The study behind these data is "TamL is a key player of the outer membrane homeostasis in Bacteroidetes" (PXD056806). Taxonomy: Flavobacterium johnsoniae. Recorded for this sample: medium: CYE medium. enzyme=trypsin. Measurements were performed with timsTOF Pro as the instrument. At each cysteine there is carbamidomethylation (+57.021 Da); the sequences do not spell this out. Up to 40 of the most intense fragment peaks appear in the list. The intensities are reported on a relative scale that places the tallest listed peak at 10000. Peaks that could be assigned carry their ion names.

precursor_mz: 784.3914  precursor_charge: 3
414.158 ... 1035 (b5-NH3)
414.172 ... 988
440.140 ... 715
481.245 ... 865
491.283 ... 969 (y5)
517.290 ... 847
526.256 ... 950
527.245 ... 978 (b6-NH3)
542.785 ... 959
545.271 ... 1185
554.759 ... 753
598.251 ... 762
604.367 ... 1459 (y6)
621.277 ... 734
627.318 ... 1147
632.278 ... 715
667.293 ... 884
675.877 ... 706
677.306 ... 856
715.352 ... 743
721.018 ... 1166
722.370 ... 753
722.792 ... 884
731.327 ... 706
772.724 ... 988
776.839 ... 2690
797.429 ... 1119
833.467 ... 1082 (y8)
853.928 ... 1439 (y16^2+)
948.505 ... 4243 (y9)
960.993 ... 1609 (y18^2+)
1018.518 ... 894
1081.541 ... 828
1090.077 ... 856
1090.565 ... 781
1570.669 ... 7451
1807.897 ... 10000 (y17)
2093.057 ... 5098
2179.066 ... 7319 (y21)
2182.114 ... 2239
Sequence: ATSGNLTDDEKASLDTQLSSAVK
Chance of being right: 90%
Formula: C96H163N27O41
Theoretical neutral mass: 2350.1500 Da
Mass error: +1.0 ppm
Intensity explained: 43%
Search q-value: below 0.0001
Protein: LemA family protein (Fjoh_2124, A5FI19)
Protein positions: 75-97
Residues whose order the peaks leave open: A1-T2, S3-N5, D8-L14, T16-Q17, S19-K23